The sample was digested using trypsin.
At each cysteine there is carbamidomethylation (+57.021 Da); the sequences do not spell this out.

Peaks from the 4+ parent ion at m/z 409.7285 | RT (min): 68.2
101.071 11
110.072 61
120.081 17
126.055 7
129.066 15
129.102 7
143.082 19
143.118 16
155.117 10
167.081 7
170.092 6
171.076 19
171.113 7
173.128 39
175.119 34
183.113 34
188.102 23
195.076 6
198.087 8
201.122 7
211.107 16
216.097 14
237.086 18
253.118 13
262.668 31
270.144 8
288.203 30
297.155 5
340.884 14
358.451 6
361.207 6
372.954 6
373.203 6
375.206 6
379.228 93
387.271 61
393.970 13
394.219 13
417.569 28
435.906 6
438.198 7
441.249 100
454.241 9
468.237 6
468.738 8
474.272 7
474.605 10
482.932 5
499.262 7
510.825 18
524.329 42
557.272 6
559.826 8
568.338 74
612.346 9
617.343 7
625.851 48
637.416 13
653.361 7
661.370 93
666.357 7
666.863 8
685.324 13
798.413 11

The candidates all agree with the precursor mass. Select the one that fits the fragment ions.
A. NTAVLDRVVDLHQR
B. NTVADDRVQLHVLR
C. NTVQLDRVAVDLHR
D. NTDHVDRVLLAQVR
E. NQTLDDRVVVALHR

B (NTVADDRVQLHVLR). The matched b and y ions number 5 for A, 16 for B, 5 for C, 3 for D and 1 for E.

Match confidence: 0.99
Assignments: 175.119 y1; 288.203 y2; 387.271 y3; 524.329 y4; 262.668 y4^2; 637.416 y5; 510.825 y8^2; 340.884 y8^3; 568.338 y9^2; 379.228 y9^3; 625.851 y10^2; 417.569 y10^3; 661.370 y11^2; 441.249 y11^3; 474.272 y12^3; 216.097 b2; 559.826 y9-NH3^2; 617.343 y10-NH3^2; 198.087 b2-H2O; 297.155 b3-H2O; 188.102 a2; 143.118 internal VA-CO; 171.113 internal VA; 173.128 internal TV-CO; 183.113 internal TV-H2O; 201.122 internal TV; 499.262 internal DRVQ; 101.071 Imm-Q; 110.072 Imm-H; 474.605 y12^3 iso1